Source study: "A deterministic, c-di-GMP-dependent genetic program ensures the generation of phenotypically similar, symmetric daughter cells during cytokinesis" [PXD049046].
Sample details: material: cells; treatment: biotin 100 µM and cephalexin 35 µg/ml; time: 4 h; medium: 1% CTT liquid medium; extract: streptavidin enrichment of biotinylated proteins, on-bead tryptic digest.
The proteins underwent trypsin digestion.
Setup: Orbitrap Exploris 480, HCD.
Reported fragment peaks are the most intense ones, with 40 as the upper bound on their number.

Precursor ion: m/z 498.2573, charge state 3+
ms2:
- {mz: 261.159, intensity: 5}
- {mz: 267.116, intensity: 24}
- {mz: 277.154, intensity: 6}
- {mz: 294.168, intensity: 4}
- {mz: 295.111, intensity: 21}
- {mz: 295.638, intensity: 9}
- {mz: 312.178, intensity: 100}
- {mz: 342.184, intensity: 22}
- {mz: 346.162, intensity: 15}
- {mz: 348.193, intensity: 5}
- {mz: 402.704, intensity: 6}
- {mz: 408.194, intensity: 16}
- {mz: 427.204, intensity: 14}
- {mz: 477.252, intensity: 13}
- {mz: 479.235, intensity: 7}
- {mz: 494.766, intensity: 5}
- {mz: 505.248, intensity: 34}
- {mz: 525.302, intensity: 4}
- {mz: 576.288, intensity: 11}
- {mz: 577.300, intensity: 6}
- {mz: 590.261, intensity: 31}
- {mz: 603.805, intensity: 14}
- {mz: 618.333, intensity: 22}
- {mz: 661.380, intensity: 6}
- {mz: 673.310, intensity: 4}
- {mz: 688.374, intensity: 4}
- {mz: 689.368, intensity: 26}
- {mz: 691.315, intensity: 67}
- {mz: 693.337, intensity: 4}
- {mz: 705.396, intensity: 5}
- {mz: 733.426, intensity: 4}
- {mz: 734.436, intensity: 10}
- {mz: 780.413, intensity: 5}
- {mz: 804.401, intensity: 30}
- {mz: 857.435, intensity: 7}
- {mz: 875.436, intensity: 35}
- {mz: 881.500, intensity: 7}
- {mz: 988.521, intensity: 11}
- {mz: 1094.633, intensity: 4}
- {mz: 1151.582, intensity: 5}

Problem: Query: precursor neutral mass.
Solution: The value is 1491.750 Da, the product of (m/z − 1.00728) and 3.

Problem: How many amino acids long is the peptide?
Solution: It has 12 residues.

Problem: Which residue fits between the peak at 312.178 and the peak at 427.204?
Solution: gap=115.026; residue=aspartate (D); residue mass=115.027

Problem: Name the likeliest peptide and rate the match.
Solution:
1. PIMYIALTYDHR (confidence 0.98)

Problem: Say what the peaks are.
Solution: int MY-CO 267.116 | int YI 277.154 | y2-H2O 294.168 | int MY 295.111 | y4^2 295.638 | y2 312.178 | b3 342.184 | y5^2 346.162 | int YIA 348.193 | y6^2 402.704 | int IMY 408.194 | y3 427.204 | a4 477.252 | int MYIA 479.235 | y8^2 494.766 | b4 505.248 | b5 618.333 | y5-H2O 673.310 | b6 689.368 | y5 691.315 | y6 804.401 | y7-H2O 857.435 | y7 875.436 | y8 988.521 | y9 1151.582

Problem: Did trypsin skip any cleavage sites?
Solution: No.